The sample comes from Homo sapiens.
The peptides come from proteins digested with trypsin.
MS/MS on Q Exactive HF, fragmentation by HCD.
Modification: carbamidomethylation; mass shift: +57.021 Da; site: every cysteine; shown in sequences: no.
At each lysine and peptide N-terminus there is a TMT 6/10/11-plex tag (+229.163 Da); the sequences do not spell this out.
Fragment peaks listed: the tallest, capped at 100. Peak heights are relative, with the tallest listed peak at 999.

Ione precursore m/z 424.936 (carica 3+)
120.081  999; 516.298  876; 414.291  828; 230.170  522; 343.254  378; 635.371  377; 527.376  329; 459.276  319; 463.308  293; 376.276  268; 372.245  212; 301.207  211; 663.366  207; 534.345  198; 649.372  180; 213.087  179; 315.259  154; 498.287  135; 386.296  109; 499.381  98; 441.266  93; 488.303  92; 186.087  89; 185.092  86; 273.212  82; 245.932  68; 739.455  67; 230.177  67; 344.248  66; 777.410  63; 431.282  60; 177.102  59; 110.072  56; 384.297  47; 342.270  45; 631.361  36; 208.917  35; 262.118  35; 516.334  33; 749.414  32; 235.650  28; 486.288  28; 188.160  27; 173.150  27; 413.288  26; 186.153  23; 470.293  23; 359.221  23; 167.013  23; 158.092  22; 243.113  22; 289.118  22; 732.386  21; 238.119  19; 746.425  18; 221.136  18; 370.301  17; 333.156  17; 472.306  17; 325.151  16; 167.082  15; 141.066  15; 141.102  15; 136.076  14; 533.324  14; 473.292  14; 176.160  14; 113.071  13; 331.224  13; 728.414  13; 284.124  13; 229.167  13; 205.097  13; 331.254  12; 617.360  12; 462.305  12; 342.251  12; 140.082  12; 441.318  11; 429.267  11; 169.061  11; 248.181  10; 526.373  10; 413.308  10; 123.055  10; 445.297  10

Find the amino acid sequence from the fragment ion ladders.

The uncharged mass of the precursor at m/z 424.936 (3+) is 1271.786 Da.

For the y series, read from the C-terminus and start from water plus a proton (19.018):
y1 376.276: +357.258 = K(+229.16)
y2 463.308: +87.032 = S
y3 534.345: +71.037 = A
y4 649.372: +115.027 = D
y5 746.425: +97.053 = P
From the final y ion to the full peptide (MH+): 526.37 = residues left unassigned

For the b series, read from the N-terminus and start from a proton (1.007):
b1 343.254: +342.247 = L/I with the terminal +229.16
b2 414.291: +71.037 = A
b3 527.376: +113.085 = L/I
b5 739.455: +212.079 = a gap that may be D + P (this step gives no order)
From the last b ion to the whole peptide (MH+, less water): 515.33 = residues left unassigned

Match: IAIPDASK, calculated mass 1271.785 Da. These steps cannot tell L from I.

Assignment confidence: confident
Peak annotations:
| m/z | ion |
|---|---|
| 230.170 | tag ion |
| 284.124 | int(PDA) |
| 315.259 | a1 |
| 343.254 | b1 |
| 376.276 | y1 |
| 386.296 | a2 |
| 414.291 | b2 |
| 445.297 | y2-H2O |
| 463.308 | y2 |
| 499.381 | a3 |
| 516.334 | y3-H2O |
| 527.376 | b3 |
| 534.345 | y3 |
| 631.361 | y4-H2O |
| 649.372 | y4 |
| 728.414 | y5-H2O |
| 739.455 | b5 |
| 746.425 | y5 |